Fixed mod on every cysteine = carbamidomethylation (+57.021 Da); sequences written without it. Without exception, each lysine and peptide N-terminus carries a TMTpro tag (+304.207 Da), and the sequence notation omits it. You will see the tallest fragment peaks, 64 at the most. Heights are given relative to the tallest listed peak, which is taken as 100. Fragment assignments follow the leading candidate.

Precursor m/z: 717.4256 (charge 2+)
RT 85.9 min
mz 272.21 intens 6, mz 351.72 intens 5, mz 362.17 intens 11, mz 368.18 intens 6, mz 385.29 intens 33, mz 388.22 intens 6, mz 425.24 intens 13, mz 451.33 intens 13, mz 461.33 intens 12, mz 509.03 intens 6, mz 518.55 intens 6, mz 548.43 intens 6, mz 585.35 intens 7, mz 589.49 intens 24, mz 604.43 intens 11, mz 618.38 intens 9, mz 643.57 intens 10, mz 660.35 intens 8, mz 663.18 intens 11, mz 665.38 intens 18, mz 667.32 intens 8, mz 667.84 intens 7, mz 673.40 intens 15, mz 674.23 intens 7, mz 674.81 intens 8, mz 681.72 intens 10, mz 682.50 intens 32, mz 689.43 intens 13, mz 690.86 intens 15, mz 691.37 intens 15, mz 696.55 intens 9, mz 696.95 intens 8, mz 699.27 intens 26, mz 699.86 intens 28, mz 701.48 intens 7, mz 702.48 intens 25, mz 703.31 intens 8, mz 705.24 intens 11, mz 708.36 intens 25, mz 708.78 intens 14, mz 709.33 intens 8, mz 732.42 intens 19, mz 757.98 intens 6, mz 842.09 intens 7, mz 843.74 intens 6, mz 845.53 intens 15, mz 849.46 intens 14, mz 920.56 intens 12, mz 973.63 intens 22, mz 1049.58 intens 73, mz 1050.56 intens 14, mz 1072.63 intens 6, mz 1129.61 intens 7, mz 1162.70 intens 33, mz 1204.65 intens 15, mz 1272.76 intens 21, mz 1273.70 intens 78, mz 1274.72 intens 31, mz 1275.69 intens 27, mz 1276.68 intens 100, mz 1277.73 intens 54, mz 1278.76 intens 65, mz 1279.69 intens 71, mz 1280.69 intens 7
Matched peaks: 272.21 is y2 +PR, 385.29 is y3 +L, 585.35 is y5 +AE, 732.42 is y6 +F, 845.53 is y7 +L, 973.63 is y8 +Q, 1072.63 is y9 +V, 362.17 is b1 +G, 461.33 is b2 +V, 589.49 is b3 +Q, 702.48 is b4 +L, 849.46 is b5 +F, 920.56 is b6 +A, 1049.58 is b7 +E, 1162.70 is b8 +L, 368.18 is y3-NH3, 708.36 is precursor-H2O++, 703.31 is b4 isotope, 1050.56 is b7 isotope
Possible identities:
#1 GVQLFAELPR, confident, 99%
Modifications: only the fixed ones; Elemental formula: C60[13C]7H109N15[15N]2O17; Calculated monoisotopic mass: 1432.8363 Da; Share of listed intensity explained: 30%; Backbone bonds with an ion: 8 of 9; Protein's organism: Streptomyces formicae; Measured neutral mass: 1432.837 Da; Order taken from the database: P9-R10

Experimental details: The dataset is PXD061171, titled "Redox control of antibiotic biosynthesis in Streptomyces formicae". Sampled organism(s): Streptomyces formicae. enzyme=trypsin. How were the spectra acquired? On Orbitrap Eclipse, using CID. Fragment tolerance: 0.5 m/z.